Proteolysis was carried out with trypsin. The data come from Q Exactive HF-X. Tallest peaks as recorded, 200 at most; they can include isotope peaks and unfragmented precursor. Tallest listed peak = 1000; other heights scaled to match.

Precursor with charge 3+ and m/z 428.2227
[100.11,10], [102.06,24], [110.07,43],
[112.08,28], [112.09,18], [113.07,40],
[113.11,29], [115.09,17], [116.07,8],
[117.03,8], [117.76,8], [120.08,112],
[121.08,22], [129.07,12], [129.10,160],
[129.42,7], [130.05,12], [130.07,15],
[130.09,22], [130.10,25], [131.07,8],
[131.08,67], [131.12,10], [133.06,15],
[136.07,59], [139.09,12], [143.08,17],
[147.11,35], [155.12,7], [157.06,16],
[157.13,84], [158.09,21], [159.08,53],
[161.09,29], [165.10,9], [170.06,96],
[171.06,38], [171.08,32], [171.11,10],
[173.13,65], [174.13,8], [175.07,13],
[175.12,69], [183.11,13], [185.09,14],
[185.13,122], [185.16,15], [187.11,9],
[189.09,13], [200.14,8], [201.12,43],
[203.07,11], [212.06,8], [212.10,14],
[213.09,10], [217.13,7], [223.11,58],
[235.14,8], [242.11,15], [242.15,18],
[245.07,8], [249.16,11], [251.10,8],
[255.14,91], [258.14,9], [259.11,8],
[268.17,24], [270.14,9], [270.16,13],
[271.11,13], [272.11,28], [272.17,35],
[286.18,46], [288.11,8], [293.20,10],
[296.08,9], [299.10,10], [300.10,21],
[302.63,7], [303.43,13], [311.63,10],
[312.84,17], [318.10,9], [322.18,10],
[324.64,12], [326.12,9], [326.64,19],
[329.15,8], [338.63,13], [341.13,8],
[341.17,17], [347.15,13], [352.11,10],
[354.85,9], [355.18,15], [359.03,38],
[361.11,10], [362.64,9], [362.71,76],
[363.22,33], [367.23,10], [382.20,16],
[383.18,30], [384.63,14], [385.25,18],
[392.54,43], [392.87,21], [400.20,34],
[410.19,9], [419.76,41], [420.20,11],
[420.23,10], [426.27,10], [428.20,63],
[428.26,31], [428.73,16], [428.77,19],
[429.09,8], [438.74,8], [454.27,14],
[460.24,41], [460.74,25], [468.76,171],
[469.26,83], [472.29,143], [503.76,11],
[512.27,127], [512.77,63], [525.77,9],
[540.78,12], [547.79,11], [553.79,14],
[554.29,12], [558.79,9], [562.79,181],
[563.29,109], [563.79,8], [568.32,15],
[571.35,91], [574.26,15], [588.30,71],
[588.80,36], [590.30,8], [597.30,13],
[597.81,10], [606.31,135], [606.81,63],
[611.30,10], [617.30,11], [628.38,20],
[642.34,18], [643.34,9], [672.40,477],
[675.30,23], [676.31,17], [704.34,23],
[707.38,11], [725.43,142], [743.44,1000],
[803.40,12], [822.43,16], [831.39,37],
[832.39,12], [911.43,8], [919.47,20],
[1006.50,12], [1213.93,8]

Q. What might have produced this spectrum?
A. ASTSPDRVFFR
Chance of being right: 0.99

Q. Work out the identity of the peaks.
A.
  175.12 y1
  322.18 y2
  568.32 y4
  362.71 y5++
  420.23 y6++
  468.76 y7++
  512.27 y8++
  562.79 y9++
  606.31 y10++
  159.08 b2
  347.15 b4
  158.09 y1-NH3
  822.43 y6-NH3
  919.47 y7-NH3
  460.24 y7-NH3++
  1006.50 y8-NH3
  503.76 y8-NH3++
  553.79 y9-H2O++
  597.30 y10-H2O++
  242.11 b3-H2O
  329.15 b4-H2O
  131.08 a2
  112.09 immonium R-NH3
  120.08 immonium F
  121.08 immonium F isotope
  363.22 y5++ isotope
  460.74 y7-NH3++ isotope
  469.26 y7++ isotope
  512.77 y8++ isotope
  554.29 y9-H2O++ isotope
  563.29 y9++ isotope
  597.81 y10-H2O++ isotope
  606.81 y10++ isotope

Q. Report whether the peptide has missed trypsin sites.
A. 1 in total, after R7.

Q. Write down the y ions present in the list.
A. y1, y2, y4, y5, y6, y7, y8, y9 and y10.